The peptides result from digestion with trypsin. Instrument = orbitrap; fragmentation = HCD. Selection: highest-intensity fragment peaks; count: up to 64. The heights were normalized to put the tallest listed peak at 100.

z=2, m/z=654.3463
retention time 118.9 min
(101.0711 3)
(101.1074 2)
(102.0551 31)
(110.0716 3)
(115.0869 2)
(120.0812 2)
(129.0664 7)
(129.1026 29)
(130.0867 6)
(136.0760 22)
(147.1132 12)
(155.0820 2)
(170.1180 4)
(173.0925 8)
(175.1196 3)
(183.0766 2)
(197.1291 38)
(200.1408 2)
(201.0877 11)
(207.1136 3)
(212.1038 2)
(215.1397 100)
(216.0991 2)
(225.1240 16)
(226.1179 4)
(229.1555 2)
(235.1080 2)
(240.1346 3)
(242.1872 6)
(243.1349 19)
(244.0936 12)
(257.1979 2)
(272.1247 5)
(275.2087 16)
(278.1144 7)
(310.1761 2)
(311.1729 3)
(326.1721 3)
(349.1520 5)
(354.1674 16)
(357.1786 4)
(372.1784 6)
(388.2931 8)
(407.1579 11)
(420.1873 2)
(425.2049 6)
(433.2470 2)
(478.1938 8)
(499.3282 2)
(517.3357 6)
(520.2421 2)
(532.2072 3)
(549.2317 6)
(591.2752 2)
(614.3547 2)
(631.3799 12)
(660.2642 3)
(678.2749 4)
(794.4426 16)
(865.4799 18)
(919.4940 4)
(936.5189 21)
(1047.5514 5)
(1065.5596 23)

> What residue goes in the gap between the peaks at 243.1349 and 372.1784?
That is a gap of 129.0435, so it matches glutamate (E) (residue mass 129.0426).

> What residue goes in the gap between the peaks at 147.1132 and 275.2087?
The match is lysine (K): gap 128.0955, residue mass 128.0950.

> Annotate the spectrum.
101.1074,K immonium
102.0551,a1
129.1026,y1-H2O
130.0867,y1-NH3
136.0760,Y immonium
147.1132,y1
173.0925,internal EA-CO
183.0766,internal EA-H2O
201.0877,internal EA
207.1136,internal AY-CO
215.1397,a2
216.0991,internal NE-CO
225.1240,b2-H2O
235.1080,internal AY
242.1872,internal LK
243.1349,b2
244.0936,internal NE
257.1979,y2-H2O
272.1247,internal EAA
275.2087,y2
278.1144,internal YN
349.1520,internal AYN
354.1674,b3-H2O
357.1786,internal NEL
372.1784,b3
388.2931,y3
407.1579,internal YNE
420.1873,internal AAYN
425.2049,b4-H2O
433.2470,y7++
478.1938,internal AYNE
499.3282,y4-H2O
517.3357,y4
520.2421,internal YNEL
614.3547,y5-NH3
631.3799,y5
794.4426,y6
865.4799,y7
919.4940,y8-NH3
936.5189,y8
1047.5514,y9-H2O
1065.5596,y9

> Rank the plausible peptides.
EIEAAYNELKK (confidence 99%)

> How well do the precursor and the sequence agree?
Error +0.9 ppm vs. calculated m/z 654.3457.

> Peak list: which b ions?
b2 and b3.

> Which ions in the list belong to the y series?
y1, y2, y3, y4, y5, y6, y7, y8 and y9.

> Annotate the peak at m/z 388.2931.
The ion at m/z 388.2931 is y3, corresponding to the last 3 residues (LKK), charge 1+.